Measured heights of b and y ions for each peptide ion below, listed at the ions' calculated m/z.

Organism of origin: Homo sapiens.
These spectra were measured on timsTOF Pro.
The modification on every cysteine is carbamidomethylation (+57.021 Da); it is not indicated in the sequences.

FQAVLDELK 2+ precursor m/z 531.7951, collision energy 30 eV
347.1714 = 889 (b3)
389.2395 = 689 (y3)
504.2664 = 967 (y4)
617.3505 = 922 (y5)
716.4189 = 922 (y6)
787.4560 = 1000 (y7)
915.5146 = 967 (y8)

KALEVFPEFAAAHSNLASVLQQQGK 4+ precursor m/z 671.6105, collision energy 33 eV
332.1928 = 650 (y3)
351.2007 = 612 (y6^2+)
442.2660 = 197 (b4)
460.2514 = 415 (y4)
541.3344 = 404 (b5)
588.3100 = 1000 (y5)
688.4028 = 465 (b6)
701.3940 = 628 (y6)
705.3784 = 361 (y13^2+)
706.3721 = 536 (b13^2+)
749.8881 = 273 (b14^2+)
800.4625 = 503 (y7)
806.9095 = 634 (b15^2+)
863.4516 = 536 (b16^2+)
885.4683 = 262 (y17^2+)
887.4945 = 415 (y8)
898.9702 = 541 (b17^2+)
914.4982 = 284 (b8)
949.9896 = 317 (y18^2+)
958.5316 = 301 (y9)
998.5160 = 306 (y19^2+)
1048.5624 = 219 (b20^2+)
1061.5667 = 224 (b9)
1274.6780 = 49 (b12)

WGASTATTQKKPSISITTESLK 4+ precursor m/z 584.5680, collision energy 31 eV
315.1452 = 590 (b3)
347.2289 = 316 (y3)
476.2715 = 854 (y4)
574.2620 = 761 (b6)
577.3192 = 932 (y5)
580.8066 = 1000 (b11^2+)
675.3097 = 513 (b7)
678.3668 = 846 (y6)
716.4245 = 427 (y13^2+)
729.3910 = 427 (b14^2+)
791.4509 = 436 (y7)
830.9776 = 735 (y15^2+)
878.4829 = 359 (y8)
917.0200 = 667 (y17^2+)
1032.5109 = 872 (b10)
1078.5990 = 470 (y10)
1175.6519 = 325 (y11)

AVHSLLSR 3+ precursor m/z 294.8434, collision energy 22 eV
262.1510 = 664 (y2)
308.1717 = 712 (b3)
356.7086 = 1000 (y6^2+)
375.2350 = 640 (y3)
395.2037 = 704 (b4)
575.3511 = 752 (y5)
712.4100 = 416 (y6)

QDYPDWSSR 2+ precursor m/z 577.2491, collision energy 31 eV
244.0928 = 320 (b2)
349.1830 = 312 (y3)
407.1561 = 105 (b3)
535.2623 = 1000 (y4)
619.2358 = 223 (b5)
650.2892 = 644 (y5)
747.3420 = 834 (y6)
805.3151 = 36 (b6)
910.4053 = 348 (y7)
1025.4323 = 271 (y8)